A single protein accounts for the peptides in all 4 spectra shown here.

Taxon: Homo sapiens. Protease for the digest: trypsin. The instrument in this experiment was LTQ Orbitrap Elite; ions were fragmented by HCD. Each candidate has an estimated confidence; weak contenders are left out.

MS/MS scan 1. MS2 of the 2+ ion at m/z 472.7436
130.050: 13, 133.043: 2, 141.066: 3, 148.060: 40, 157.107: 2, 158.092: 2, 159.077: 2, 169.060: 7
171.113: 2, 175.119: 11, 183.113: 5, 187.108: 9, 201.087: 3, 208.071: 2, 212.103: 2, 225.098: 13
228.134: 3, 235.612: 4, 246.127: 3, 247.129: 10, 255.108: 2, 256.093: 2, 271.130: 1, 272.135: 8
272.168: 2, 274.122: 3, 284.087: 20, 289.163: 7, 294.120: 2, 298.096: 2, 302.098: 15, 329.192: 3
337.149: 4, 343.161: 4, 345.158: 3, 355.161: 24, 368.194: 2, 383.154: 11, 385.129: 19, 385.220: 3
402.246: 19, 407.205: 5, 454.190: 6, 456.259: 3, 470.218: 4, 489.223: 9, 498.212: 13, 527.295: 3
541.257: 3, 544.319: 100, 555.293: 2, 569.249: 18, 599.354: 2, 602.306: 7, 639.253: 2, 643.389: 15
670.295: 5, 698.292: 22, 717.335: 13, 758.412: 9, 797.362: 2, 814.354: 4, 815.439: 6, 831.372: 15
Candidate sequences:
1. EGDVAALNR - almost certain
Explained peaks: {"157.107": "y1-H2O", "158.092": "y1-NH3", "159.077": "a2", "169.060": "b2-H2O", "171.113": "int(VA)", "175.119": "y1", "228.134": "int(LN)", "272.135": "y2-NH3", "284.087": "b3-H2O", "289.163": "y2", "302.098": "b3", "343.161": "int(GDVA)", "383.154": "b4-H2O", "385.220": "y3-NH3", "402.246": "y3", "454.190": "b5-H2O", "456.259": "y4-NH3", "527.295": "y5-NH3", "544.319": "y5", "643.389": "y6", "758.412": "y7", "815.439": "y8"}

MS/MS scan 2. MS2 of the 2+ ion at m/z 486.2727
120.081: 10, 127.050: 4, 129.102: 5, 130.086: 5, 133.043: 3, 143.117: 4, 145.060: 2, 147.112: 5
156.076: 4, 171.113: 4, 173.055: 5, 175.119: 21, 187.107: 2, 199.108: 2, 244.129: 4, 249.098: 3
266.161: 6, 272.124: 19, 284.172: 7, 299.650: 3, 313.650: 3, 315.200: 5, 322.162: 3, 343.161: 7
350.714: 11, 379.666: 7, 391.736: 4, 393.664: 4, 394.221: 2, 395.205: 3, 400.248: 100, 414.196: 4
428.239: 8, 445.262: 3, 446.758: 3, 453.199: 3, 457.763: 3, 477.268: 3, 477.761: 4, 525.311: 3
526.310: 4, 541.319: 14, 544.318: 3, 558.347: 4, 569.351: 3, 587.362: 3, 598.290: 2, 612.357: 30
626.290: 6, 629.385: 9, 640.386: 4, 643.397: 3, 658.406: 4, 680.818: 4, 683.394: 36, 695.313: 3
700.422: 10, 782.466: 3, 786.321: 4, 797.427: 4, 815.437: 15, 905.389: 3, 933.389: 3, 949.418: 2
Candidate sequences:
1. GDVAALNRR - almost certain
Explained peaks: {"143.117": "int(VA-CO)", "145.060": "a2", "171.113": "int(VA)", "173.055": "b2", "175.119": "y1", "244.129": "a3", "272.124": "b3", "343.161": "b4", "350.714": "y6++", "391.736": "y7-NH3++", "400.248": "y7++", "414.196": "b5", "428.239": "y3-NH3", "445.262": "y3", "457.763": "y8++", "477.268": "parent-H2O++", "477.761": "parent-NH3++", "541.319": "y4-NH3", "558.347": "y4", "612.357": "y5-NH3", "629.385": "y5", "683.394": "y6-NH3", "700.422": "y6", "782.466": "y7-NH3", "797.427": "b8"}

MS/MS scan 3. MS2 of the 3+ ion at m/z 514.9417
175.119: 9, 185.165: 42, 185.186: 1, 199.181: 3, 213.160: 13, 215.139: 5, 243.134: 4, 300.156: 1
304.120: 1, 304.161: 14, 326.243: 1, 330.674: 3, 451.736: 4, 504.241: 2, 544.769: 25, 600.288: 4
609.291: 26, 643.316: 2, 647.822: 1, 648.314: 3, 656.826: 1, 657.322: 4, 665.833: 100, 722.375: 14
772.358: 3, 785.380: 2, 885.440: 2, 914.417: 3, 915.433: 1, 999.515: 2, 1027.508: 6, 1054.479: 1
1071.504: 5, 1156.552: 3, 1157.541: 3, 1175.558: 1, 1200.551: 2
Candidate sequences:
1. VILEGELERAEER - almost certain
Explained peaks: {"175.119": "y1", "185.165": "a2", "213.160": "b2", "215.139": "int(LE-CO)", "243.134": "int(LE)", "300.156": "int(LEG)", "304.161": "y2", "326.243": "b3", "330.674": "y5++", "451.736": "y7++", "504.241": "y4", "544.769": "y9++", "600.288": "y10-H2O++", "609.291": "y10++", "643.316": "y5-NH3", "656.826": "y11-H2O++", "657.322": "y11-NH3++", "665.833": "y11++", "722.375": "y12++", "772.358": "y6-NH3", "885.440": "y7-NH3", "1071.504": "y9-NH3", "1200.551": "y10-NH3"}

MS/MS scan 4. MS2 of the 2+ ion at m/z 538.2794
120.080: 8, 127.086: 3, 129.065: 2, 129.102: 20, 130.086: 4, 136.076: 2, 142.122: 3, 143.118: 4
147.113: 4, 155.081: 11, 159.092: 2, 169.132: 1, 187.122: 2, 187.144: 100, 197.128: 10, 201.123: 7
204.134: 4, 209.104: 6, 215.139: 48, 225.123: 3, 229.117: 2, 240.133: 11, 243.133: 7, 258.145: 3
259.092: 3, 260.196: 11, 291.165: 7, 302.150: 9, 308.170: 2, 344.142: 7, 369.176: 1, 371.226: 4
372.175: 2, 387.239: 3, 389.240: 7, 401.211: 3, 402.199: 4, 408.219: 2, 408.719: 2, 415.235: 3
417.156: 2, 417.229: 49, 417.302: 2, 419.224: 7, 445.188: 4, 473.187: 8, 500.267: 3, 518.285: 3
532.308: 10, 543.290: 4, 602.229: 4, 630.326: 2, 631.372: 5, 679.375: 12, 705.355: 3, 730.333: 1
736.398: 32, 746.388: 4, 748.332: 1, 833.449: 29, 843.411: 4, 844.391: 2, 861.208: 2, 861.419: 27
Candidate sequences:
1. TIDDLEEKL - almost certain
Explained peaks: {"187.144": "a2", "197.128": "b2-H2O", "201.123": "int(ID-CO)", "215.139": "b2", "225.123": "int(LE-H2O)", "229.117": "int(ID)", "240.133": "int(EK-H2O)", "243.133": "int(LE)", "258.145": "int(EK)", "259.092": "int(EE)", "260.196": "y2", "344.142": "int(IDD)", "371.226": "y3-H2O", "372.175": "int(LEE)", "389.240": "y3", "445.188": "b4", "473.187": "int(DDLE)", "500.267": "y4-H2O", "518.285": "y4", "631.372": "y5", "746.388": "y6", "843.411": "y7-H2O", "844.391": "y7-NH3", "861.419": "y7"}

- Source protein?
  Tropomyosin alpha-4 chain (TPM4, P67936).

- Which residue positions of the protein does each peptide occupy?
  EGDVAALNR (46-54), GDVAALNRR (47-55), VILEGELERAEER (134-146), TIDDLEEKL (216-224).

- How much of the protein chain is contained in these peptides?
  They cover 13% of the protein, 32 of its 248 residues.